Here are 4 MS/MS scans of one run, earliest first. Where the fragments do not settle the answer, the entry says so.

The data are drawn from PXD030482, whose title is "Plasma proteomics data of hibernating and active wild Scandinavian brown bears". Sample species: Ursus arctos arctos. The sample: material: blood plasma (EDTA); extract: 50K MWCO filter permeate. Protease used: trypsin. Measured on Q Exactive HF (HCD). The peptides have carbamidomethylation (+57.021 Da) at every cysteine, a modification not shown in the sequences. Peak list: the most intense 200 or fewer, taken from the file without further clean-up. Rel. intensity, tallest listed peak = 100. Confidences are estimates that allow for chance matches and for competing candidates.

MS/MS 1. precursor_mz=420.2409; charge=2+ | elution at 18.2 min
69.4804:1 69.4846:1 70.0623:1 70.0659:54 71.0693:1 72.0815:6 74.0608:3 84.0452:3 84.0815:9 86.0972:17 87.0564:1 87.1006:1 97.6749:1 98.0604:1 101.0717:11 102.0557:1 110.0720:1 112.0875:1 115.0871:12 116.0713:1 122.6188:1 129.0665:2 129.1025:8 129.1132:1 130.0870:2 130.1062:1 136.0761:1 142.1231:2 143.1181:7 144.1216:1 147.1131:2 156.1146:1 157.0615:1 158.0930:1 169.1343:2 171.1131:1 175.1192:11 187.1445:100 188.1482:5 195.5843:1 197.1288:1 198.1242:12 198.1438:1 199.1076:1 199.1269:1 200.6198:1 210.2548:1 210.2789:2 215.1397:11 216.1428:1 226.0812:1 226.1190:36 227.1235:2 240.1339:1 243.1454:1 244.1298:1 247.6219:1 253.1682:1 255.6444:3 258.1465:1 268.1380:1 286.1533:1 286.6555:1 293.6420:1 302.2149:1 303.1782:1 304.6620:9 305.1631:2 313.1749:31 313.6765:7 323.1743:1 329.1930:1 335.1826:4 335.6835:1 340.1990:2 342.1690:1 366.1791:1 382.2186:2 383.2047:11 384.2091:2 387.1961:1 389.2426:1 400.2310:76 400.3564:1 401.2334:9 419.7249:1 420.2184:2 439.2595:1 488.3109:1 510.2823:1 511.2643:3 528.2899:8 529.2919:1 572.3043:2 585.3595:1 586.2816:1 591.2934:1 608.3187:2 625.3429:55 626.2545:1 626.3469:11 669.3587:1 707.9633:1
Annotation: {"175.1192": "y1 +R", "303.1782": "y2 +Q", "400.2310": "y3 +P", "528.2899": "y4 +Q", "625.3429": "y5 +P", "313.1749": "y5++", "215.1397": "b2 +TL", "158.0930": "y1-NH3", "286.1533": "y2-NH3", "382.2186": "y3-H2O", "383.2047": "y3-NH3", "510.2823": "y4-H2O", "511.2643": "y4-NH3", "608.3187": "y5-NH3", "304.6620": "y5-NH3++", "197.1288": "b2-H2O", "74.0608": "a1", "187.1445": "a2", "198.1242": "internal PQ-CO", "226.1190": "internal PQ", "323.1743": "internal PQP", "70.0659": "immonium P", "84.0452": "immonium Q-NH3", "86.0972": "immonium L/I", "101.0717": "immonium Q", "112.0875": "immonium R-NH3", "129.1132": "immonium R", "71.0693": "immonium P isotope", "87.1006": "immonium L/I isotope", "188.1482": "a2 isotope", "199.1269": "internal PQ-CO isotope", "216.1428": "b2 isotope", "227.1235": "internal PQ isotope", "305.1631": "y5-NH3++ isotope", "313.6765": "y5++ isotope", "384.2091": "y3-NH3 isotope", "401.2334": "y3 isotope", "529.2919": "y4 isotope", "626.3469": "y5 isotope"}
Likeliest peptide: TLPQPQR
Estimated confidence: moderate
Alternatives: none found

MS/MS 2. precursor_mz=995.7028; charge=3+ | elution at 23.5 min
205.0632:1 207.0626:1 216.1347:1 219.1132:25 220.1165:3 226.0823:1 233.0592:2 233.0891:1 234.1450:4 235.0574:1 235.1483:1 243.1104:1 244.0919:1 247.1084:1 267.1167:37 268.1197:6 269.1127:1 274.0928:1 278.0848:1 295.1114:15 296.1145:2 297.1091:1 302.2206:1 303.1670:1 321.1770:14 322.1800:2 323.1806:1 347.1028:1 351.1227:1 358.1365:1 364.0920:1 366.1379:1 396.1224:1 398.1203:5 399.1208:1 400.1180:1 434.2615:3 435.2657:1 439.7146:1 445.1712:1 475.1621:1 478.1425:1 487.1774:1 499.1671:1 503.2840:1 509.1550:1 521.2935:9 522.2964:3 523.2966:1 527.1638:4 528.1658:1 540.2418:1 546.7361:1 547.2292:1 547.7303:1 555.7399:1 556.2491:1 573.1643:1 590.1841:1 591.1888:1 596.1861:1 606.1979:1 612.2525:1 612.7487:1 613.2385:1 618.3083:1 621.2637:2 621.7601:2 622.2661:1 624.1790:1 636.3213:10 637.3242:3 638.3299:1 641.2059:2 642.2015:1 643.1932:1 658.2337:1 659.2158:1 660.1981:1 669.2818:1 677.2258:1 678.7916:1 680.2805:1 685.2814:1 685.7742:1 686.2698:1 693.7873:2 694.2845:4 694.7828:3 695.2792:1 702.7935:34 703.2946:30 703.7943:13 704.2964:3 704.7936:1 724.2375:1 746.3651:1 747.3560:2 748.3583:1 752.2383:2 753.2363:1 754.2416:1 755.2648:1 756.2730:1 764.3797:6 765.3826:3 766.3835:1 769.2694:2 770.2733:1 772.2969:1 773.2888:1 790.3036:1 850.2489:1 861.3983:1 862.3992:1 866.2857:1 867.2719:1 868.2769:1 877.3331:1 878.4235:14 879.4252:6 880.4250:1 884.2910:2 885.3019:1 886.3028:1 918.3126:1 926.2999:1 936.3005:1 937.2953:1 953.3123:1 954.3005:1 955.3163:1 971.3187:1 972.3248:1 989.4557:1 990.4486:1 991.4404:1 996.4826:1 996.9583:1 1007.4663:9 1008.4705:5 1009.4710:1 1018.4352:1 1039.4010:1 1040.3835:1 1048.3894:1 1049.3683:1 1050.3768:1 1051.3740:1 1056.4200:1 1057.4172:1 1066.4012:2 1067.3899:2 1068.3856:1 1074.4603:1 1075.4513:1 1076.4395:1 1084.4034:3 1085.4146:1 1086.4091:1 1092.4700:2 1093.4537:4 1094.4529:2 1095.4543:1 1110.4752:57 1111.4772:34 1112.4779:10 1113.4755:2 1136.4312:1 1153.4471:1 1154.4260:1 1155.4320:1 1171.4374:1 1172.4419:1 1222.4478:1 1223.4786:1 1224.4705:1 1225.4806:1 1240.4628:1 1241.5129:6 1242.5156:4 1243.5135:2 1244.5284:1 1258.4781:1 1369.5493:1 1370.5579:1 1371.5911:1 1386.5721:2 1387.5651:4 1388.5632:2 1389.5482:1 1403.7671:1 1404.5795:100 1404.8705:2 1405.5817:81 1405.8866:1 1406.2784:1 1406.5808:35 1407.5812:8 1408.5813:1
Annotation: none made
Likeliest peptide: unassigned

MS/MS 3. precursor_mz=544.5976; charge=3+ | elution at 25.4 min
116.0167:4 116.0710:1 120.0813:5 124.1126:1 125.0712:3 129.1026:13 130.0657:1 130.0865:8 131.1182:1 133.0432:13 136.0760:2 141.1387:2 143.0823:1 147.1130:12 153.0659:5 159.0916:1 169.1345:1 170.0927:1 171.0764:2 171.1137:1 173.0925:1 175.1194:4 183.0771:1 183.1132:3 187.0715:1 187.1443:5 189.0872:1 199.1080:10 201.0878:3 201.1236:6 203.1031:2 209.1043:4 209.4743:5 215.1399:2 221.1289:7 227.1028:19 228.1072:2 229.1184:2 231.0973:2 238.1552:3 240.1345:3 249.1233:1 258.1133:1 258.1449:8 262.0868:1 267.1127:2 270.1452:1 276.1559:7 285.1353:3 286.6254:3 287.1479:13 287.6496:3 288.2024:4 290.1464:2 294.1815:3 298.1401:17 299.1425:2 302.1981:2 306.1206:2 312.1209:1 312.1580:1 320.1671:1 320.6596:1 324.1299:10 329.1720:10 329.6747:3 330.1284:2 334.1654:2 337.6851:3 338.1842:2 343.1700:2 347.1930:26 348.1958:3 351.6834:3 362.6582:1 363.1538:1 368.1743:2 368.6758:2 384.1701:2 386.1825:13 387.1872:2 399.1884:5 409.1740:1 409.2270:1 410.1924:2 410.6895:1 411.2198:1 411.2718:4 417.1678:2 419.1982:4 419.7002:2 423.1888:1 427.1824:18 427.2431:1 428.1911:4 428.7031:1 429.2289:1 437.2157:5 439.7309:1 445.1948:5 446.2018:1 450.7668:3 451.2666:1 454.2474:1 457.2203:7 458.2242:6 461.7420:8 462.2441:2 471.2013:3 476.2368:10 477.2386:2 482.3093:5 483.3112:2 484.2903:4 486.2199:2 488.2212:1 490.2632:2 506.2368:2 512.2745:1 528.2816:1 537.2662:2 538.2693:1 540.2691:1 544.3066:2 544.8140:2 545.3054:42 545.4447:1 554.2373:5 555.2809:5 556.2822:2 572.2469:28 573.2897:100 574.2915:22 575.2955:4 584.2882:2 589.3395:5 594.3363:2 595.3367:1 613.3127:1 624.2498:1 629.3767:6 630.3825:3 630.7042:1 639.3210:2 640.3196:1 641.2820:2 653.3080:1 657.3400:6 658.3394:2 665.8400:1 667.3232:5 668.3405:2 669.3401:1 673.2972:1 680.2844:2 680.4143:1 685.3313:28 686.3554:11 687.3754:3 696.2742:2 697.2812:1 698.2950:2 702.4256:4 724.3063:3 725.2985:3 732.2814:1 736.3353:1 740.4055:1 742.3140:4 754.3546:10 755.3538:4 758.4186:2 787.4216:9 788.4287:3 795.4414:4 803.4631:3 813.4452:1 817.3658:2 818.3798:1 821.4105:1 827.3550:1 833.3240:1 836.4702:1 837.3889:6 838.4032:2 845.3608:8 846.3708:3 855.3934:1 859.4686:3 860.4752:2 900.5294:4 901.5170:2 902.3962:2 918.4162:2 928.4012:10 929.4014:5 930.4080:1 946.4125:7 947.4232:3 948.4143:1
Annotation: none made
Likeliest peptide: unidentified

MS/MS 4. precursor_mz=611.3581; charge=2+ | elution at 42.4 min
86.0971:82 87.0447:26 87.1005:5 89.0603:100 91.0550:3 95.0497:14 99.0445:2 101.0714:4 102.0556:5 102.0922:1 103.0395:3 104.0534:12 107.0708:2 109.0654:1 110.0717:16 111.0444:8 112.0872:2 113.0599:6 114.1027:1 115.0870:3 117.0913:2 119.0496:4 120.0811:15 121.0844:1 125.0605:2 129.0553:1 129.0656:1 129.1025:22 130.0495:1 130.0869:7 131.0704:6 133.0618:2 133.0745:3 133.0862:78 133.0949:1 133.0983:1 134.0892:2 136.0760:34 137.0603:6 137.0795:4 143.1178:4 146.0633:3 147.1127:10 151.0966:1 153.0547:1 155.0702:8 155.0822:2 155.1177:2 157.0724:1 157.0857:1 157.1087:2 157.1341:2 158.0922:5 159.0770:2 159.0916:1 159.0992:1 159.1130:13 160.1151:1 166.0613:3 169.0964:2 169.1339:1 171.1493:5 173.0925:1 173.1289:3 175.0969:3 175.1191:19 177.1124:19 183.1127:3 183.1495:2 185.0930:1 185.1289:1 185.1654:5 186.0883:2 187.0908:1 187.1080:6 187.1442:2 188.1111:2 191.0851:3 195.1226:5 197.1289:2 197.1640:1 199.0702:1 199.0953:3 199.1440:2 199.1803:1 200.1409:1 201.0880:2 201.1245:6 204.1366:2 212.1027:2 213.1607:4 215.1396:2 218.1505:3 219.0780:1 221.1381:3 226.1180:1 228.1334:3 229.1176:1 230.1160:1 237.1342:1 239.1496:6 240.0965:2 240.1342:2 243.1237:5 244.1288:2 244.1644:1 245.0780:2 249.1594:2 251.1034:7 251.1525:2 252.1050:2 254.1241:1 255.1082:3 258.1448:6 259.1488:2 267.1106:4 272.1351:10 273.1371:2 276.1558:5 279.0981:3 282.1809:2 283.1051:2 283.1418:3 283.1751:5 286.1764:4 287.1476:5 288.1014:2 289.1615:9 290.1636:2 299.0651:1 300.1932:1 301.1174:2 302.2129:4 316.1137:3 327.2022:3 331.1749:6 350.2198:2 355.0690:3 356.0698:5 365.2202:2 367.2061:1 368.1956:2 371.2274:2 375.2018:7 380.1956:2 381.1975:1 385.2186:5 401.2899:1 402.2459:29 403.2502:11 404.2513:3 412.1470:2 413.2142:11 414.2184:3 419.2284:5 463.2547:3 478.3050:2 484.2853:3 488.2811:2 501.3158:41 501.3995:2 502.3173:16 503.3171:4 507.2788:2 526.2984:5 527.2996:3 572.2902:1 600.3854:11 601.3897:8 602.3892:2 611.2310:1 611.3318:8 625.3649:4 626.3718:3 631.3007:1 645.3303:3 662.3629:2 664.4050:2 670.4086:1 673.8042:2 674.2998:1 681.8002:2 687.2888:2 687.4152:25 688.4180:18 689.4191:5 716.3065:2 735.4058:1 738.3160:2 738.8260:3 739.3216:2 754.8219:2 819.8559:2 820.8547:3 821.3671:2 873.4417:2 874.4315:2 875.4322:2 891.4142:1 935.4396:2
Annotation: none made
Likeliest peptide: no peptide assigned